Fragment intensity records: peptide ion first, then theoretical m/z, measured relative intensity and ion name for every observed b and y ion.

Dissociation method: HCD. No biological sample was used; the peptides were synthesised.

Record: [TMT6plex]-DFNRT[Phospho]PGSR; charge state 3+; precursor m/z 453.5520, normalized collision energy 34
175.119 : 150 y1
208.616 : 40 y4^2
262.151 : 20 y2
319.172 : 40 y3
345.197 : 210 b1
381.708 : 190 b4^2
416.225 : 999 y4
472.215 : 160 b5^2
492.266 : 80 b2
507.729 : 20 y8^2
549.253 : 20 b7^2
606.308 : 70 b3

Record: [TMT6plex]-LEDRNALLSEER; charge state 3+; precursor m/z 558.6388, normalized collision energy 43
175.119 : 999 y1
304.162 : 390 y2
343.254 : 210 b1
372.216 : 150 b4^2
429.238 : 110 b5^2
433.204 : 50 y3
464.756 : 140 b6^2
472.297 : 240 b2
520.236 : 340 y4
521.298 : 220 b7^2
544.296 : 190 y9^2
577.840 : 130 b8^2
587.324 : 290 b3
601.810 : 100 y10^2
621.356 : 100 b9^2
633.320 : 370 y5
666.331 : 30 y11^2
685.878 : 70 b10^2
746.404 : 150 y6
750.399 : 90 b11^2
817.441 : 100 y7
857.468 : 10 b5
928.505 : 10 b6
931.484 : 80 y8
1041.589 : 30 b7

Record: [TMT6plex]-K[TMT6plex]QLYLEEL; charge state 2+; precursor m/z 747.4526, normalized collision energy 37
132.102 : 70 y1
261.145 : 20 y2
496.321 : 999 b4^2
552.863 : 460 b5^2
587.428 : 80 b1
617.384 : 559 b6^2
681.905 : 230 b7^2
715.487 : 80 b2
828.571 : 70 b3
991.634 : 80 b4
1104.718 : 30 b5
1233.761 : 20 b6

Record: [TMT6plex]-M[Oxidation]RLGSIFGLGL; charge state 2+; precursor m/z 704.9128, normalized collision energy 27
132.102 : 20 y1
189.123 : 110 y2
302.207 : 50 y3
359.229 : 50 y4
377.206 : 30 b1
395.726 : 20 b5^2
452.268 : 50 b6^2
506.297 : 60 y5
525.802 : 130 b7^2
533.307 : 20 b2
554.313 : 170 b8^2
610.855 : 999 b9^2
639.366 : 450 b10^2
646.391 : 20 b3
790.444 : 10 b5
876.519 : 20 y9
903.528 : 40 b6
1032.620 : 20 y10
1050.597 : 30 b7
1107.618 : 30 b8
1220.702 : 20 b9

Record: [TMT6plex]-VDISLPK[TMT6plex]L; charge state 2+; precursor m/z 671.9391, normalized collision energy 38
329.239 : 270 b1
444.266 : 769 b2
489.360 : 40 y2
557.350 : 190 b3
586.413 : 999 y3
606.392 : 180 b7^2
644.382 : 390 b4
699.497 : 130 y4
757.466 : 330 b5
786.529 : 170 y5
854.518 : 10 b6
899.613 : 140 y6
1014.640 : 120 y7

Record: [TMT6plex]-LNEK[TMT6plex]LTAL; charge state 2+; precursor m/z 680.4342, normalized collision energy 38
132.102 : 30 y1
203.139 : 30 y2
343.254 : 450 b1
457.297 : 210 b2
472.302 : 519 b4^2
528.845 : 659 b5^2
579.368 : 999 b6^2
586.340 : 300 b3
614.887 : 699 b7^2
774.529 : 200 y5
903.571 : 130 y6
1017.614 : 330 y7

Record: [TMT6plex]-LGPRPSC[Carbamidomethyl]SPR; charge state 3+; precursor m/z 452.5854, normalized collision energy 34
175.119 : 430 y1
260.121 : 20 y4^2
272.172 : 170 y2
327.218 : 999 b4^2
343.254 : 310 b1
352.163 : 470 y6^2
359.204 : 170 y3
400.276 : 769 b2
419.261 : 80 b6^2
478.740 : 110 y8^2
499.276 : 210 b7^2
507.251 : 370 y9^2
519.234 : 280 y4
542.792 : 759 b8^2
591.319 : 200 b9^2
606.266 : 260 y5
703.319 : 999 y6

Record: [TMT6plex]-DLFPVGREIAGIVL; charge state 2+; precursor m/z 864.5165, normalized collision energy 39
132.102 : 20 y1
231.170 : 120 y2
345.197 : 999 b1
458.281 : 380 b2
507.800 : 60 b7^2
572.322 : 50 b8^2
605.350 : 320 b3
628.864 : 20 b9^2
664.382 : 30 b10^2
692.893 : 150 b11^2
702.402 : 20 b4
749.435 : 70 b12^2
798.969 : 20 b13^2
801.471 : 70 b5
858.492 : 20 b6
927.562 : 20 y9
1123.683 : 110 y11
1270.752 : 50 y12
1383.836 : 60 y13

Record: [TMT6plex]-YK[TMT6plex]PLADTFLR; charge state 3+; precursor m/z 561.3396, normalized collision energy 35
175.119 : 599 y1
288.203 : 30 y2
375.749 : 539 b2^2
393.234 : 120 b1
418.237 : 20 y7^2
424.276 : 20 b3^2
435.271 : 20 y3
480.818 : 150 b4^2
516.336 : 110 b5^2
536.319 : 539 y4
573.850 : 999 b6^2
624.374 : 340 b7^2
645.393 : 120 y9^2
651.346 : 30 y5
697.908 : 220 b8^2
722.383 : 40 y6
750.491 : 20 b2
754.450 : 100 b9^2
835.467 : 10 y7
932.520 : 140 y8

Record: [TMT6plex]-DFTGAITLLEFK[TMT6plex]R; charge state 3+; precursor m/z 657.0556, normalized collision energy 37
175.119 : 430 y1
266.692 : 30 y2^2
340.226 : 440 y3^2
345.197 : 450 b1
404.748 : 60 y4^2
461.290 : 100 y5^2
492.266 : 180 b2
517.832 : 70 y6^2
532.377 : 50 y2
568.355 : 140 y7^2
593.313 : 140 b3
624.898 : 110 y8^2
650.335 : 380 b4
660.416 : 50 y9^2
679.445 : 140 y3
688.927 : 230 y10^2
721.372 : 999 b5
739.451 : 380 y11^2
808.488 : 220 y4
812.985 : 559 y12^2
834.456 : 410 b6
898.024 : 420 b12^2
921.572 : 250 y5
935.504 : 430 b7
1034.656 : 150 y6
1048.588 : 160 b8
1135.704 : 300 y7
1161.672 : 80 b9
1248.788 : 100 y8
1290.714 : 90 b10
1376.846 : 90 y10
1437.783 : 10 b11
1477.894 : 40 y11

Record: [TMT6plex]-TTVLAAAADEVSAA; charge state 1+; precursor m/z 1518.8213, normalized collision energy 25
531.334 : 210 b3
644.418 : 240 b4
715.455 : 360 b5
786.492 : 579 b6
857.529 : 589 b7
928.567 : 350 b8
1043.593 : 490 b9
1172.636 : 619 b10
1271.704 : 999 b11
1358.736 : 450 b12
1429.774 : 470 b13

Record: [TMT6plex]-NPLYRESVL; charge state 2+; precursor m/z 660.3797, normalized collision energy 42
132.102 : 50 y1
231.170 : 100 y2
344.213 : 999 b1
437.261 : 140 b5^2
441.266 : 130 b2
501.782 : 80 b6^2
545.298 : 110 b7^2
554.350 : 490 b3
594.832 : 50 b8^2
603.346 : 90 y5
717.413 : 210 b4
766.409 : 90 y6
879.493 : 40 y7
976.546 : 390 y8
1002.557 : 10 b6

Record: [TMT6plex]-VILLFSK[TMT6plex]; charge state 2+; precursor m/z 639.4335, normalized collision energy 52
329.239 : 999 b1
376.276 : 150 y1
442.323 : 559 b2
463.308 : 160 y2
555.407 : 260 b3
610.376 : 90 y3
668.491 : 50 b4
723.460 : 30 y4
836.544 : 10 y5